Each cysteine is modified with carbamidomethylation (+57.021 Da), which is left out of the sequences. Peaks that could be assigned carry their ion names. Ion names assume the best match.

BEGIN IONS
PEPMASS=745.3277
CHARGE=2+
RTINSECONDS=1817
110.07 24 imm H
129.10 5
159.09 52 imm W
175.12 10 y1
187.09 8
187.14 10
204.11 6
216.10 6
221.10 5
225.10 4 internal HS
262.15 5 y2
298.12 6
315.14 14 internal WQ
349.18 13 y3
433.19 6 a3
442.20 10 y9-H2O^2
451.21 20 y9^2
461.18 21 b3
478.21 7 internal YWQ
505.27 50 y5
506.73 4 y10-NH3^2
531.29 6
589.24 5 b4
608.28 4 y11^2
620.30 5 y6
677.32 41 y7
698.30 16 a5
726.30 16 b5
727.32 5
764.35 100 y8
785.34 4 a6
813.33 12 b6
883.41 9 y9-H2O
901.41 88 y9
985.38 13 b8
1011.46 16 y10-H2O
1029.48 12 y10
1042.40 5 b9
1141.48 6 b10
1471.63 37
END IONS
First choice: [Gln->pyro-Glu]-QYWQHSGDGVSSR
Chance of being right: 99%
Monoisotopic mass: 1488.6382 Da
Precursor error: +1.8 ppm
Intensity explained: 86%
Bonds covered: 11 of 12
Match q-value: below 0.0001
Protein match: cystathionine gamma-synthase (SMACR_08318, A0A8S8ZR56)
Position in protein: 67-79
Protein's organism: Sordaria macrospora
Observed mass: 1488.641 Da
Order not shown by the fragments: Q1-Y2

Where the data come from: The sample material stems from Sordaria macrospora. Experimental condition: strain: R19027 (wild type); genotype: wild type; genome: PRJNA391581; material: mycelium; time: 7 days; medium: BMM liquid medium; method: trypsin digestion, pH 8. The peptides result from digestion with trypsin.